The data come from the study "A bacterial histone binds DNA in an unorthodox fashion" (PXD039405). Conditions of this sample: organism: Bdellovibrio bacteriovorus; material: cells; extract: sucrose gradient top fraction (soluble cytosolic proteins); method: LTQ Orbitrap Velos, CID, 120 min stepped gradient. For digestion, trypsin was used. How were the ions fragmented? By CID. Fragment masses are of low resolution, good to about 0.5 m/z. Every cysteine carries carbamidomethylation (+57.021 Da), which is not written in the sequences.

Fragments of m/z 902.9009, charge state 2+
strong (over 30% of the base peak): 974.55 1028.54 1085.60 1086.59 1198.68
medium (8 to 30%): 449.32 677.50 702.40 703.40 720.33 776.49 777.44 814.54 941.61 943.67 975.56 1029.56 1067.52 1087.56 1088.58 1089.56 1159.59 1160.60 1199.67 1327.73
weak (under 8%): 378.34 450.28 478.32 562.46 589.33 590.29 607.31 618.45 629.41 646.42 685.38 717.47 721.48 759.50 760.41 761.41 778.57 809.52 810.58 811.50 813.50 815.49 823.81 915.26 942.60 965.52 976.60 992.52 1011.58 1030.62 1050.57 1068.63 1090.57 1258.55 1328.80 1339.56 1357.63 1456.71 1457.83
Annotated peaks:
- y4, 378.34
- y5, 449.32
- y6, 562.46
- y7, 677.50
- y9, 941.61
- y10, 1028.54
- y11, 1085.60
- y12, 1198.68
- y13, 1327.73
- y14, 1456.71
- b4, 478.32
- b5, 607.31
- b6, 720.33
- b9, 965.52
- y10-17, 1011.58
- y11-18, 1067.52
- b5-18, 589.33
- b6-18, 702.40
- b6-17, 703.40
- b7-18, 759.50
- b12-17, 1339.56
- b6 iso1, 721.48
- y9 iso1, 942.60
- y10 iso1, 1029.56
- y11 iso1, 1086.59
- y12 iso1, 1199.67
- y13 iso1, 1328.80
- y14 iso1, 1457.83
Likeliest peptide: NSM[+15.9949]EELGSTYDIASGSK
Match confidence: firm
Next best: nothing close
Molecular formula: C73H117N19O32S
Calculated mass: 1803.7833 Da
Error: +2.2 ppm
Intensity explained: 56%
Bond coverage: 11 of 16
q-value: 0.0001
Protein match: Uncharacterized protein (Bd2680, Q6MJT8)
Taxon: Bdellovibrio bacteriovorus
Precursor neutral mass: 1803.787 Da
Order taken from the database: N1-M3, S14-K17